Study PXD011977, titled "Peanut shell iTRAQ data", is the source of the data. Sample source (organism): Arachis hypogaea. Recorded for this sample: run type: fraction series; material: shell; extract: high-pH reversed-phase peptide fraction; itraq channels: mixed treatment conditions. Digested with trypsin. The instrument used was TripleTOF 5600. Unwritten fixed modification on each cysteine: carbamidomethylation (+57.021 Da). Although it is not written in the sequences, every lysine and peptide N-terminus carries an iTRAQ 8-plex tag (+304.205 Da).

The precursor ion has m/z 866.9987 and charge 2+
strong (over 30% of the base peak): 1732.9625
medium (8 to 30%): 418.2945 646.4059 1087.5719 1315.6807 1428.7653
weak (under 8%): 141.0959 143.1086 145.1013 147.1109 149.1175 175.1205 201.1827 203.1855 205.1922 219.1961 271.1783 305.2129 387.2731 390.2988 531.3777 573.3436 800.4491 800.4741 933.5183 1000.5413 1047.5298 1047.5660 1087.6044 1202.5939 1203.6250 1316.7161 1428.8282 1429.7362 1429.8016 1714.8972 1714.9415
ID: ILDSAENLGEVLR
Estimated confidence: secure
Mods: only the fixed ones; Calculated monoisotopic mass: 1731.9674 Da; Matched intensity: 86%; Bond coverage: 9 of 12; Order not fixed by the main ion series: A5-E6, G9-E10, V11-L12
Fragment ions:
| m/z | ion |
|---|---|
| 175.1205 | y1 |
| 271.1783 | y2-17 |
| 305.2129 | cleaved tag |
| 387.2731 | y3 |
| 390.2988 | a1 |
| 418.2945 | b1 |
| 531.3777 | b2 |
| 573.3436 | y5 |
| 646.4059 | b3 |
| 800.4741 | y7 |
| 933.5183 | b6 |
| 1000.5413 | y9 |
| 1047.5660 | b7 |
| 1087.5719 | y10 |
| 1202.5939 | y11 |
| 1315.6807 | y12 |
| 1428.7653 | b11-17 |
| 1732.9625 | parent |